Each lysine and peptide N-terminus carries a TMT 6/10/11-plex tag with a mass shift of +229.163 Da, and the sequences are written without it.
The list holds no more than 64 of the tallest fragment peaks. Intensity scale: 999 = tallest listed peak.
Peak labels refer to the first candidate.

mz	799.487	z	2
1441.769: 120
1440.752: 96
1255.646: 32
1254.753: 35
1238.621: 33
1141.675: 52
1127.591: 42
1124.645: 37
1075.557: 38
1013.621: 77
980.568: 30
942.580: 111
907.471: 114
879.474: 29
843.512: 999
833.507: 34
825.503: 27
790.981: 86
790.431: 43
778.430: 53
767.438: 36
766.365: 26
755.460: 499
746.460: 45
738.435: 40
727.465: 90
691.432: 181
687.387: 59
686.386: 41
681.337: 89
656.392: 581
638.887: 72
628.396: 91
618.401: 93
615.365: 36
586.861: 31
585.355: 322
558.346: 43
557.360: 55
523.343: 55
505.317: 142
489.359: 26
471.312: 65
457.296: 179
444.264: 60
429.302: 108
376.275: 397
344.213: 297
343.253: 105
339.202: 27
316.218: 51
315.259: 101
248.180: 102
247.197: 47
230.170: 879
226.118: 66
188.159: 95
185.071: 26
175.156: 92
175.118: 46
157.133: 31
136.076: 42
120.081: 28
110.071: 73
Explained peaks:
226.118	internal PQ
230.170	tag ion
316.218	a1
339.202	internal PQI
344.213	b1
376.275	y1
429.302	a2
457.296	b2
505.317	y2
557.360	a3
585.355	b3
618.401	y3
628.396	a4
656.392	b4
727.465	a5
738.435	b5-NH3
746.460	y4
755.460	b5
825.503	y5-H2O
843.512	y5
942.580	y6
980.568	b7
1013.621	y7
1124.645	y8-NH3
1141.675	y8
1254.753	y9
Proposed sequence: NLQAVPQIEK - almost certain
PTMs: only the fixed ones | Elemental formula: C66[13C]8H126N16[15N]2O20 | Intensity explained: 70% | Bonds covered: 9 of 9 | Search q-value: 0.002 | Precursor neutral mass: 1596.959 Da | Order not fixed by the main ion series: none

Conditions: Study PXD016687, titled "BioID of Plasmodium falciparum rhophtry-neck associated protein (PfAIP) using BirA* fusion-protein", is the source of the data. Taxon: Plasmodium falciparum. Recorded for this sample: material: schizont-infected erythrocytes; genotype: PfAIP-2xFKBP-GFP with mCherry-FRB-BirA* ligase; extract: streptavidin enrichment of biotinylated proteins; method: TMT labelling, nanoLC-MS/MS Q Exactive Plus, positive DDA; mixed samples: rapalog-treated and untreated. Protease for the digest: trypsin.